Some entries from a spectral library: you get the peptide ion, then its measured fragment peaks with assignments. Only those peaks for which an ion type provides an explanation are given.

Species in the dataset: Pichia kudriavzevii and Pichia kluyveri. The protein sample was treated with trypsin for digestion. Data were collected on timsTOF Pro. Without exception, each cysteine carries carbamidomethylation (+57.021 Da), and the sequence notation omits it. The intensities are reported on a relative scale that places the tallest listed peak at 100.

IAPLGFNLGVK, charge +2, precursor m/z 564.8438
282.180   3% (b3); 424.254   2% (y8++); 432.223   2% (internal LGFN); 472.784   100% (y9++); 508.301   17% (y10++);
529.278   2% (internal PLGFN); 530.327   2% (y5); 642.364   4% (internal PLGFNL); 677.400   10% (y6); 717.394   5% (y7-NH3);
734.423   88% (y7); 830.482   1% (y8-NH3); 847.508   47% (y8); 944.561   46% (y9); 1015.590   3% (y10)
P(correct): 0.99

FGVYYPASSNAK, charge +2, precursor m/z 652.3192
299.137   2% (internal YY-CO); 304.165   7% (b3); 320.160   2% (internal GVY); 327.132   1% (internal YY); 332.190   2% (y3);
337.679   1% (y7++); 419.207   1% (y8++); 419.223   2% (y4); 426.200   1% (internal VYY); 439.234   7% (a4);
467.227   6% (b4); 483.221   3% (internal GVYY); 506.254   2% (y5); 528.240   3% (internal PASSNA); 577.295   5% (y6);
602.298   13% (a5); 630.292   7% (b5); 643.319   3% (p-H2O++); 656.334   3% (y7-H2O); 657.329   2% (y7-NH3);
674.346   100% (y7); 819.398   1% (y8-H2O); 837.409   41% (y8); 1000.474   33% (y9); 1099.539   1% (y10);
1156.561   3% (y11)
P(correct): 0.99